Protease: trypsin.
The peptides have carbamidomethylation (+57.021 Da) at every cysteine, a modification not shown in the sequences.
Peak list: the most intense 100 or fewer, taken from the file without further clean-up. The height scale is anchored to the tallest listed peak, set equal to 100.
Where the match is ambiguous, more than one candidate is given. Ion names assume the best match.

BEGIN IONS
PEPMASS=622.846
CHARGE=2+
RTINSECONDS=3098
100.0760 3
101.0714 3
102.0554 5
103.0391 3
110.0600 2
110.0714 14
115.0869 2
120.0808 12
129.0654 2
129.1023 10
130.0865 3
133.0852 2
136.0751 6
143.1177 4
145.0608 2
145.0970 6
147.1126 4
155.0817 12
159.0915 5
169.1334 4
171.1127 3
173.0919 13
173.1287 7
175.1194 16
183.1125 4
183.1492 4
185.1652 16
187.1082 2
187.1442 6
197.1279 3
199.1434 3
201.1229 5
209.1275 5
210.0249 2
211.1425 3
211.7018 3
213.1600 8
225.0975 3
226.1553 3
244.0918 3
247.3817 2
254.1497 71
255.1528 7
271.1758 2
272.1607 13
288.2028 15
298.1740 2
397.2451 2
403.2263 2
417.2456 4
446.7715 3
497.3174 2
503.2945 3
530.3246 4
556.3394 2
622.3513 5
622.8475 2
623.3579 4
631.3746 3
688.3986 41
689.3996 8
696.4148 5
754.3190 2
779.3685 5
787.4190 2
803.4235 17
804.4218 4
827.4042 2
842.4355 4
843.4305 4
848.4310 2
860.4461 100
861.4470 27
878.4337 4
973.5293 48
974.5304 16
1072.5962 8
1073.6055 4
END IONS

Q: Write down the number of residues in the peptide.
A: 12 residues.

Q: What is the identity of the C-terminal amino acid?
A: That is arginine (R).

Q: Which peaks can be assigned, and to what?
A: 175.1194: y1; 288.2028: y2; 417.2456: y3; 530.3246: y4; 631.3746: y5; 688.3986: y6; 803.4235: y7; 860.4461: y8; 973.5293: y9; 1072.5962: y10; 173.0919: b2; 272.1607: b3; 271.1758: y2-NH3; 842.4355: y8-H2O; 155.0817: b2-H2O; 254.1497: b3-H2O; 145.0970: a2; 622.8475: precursor(2+); 143.1177: internal LG-CO; 171.1127: internal LG; 173.1287: internal TV-CO; 183.1125: internal TV-H2O; 185.1652: internal VL-CO; 201.1229: internal TV; 213.1600: internal VL; 102.0554: Imm-E; 255.1528: b3-H2O+i; 689.3996: y6+i; 804.4218: y7+i; 861.4470: y8+i; 974.5304: y9+i; 1073.6055: y10+i

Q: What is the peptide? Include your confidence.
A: {"ATVLGDGTLEIR": 0.99}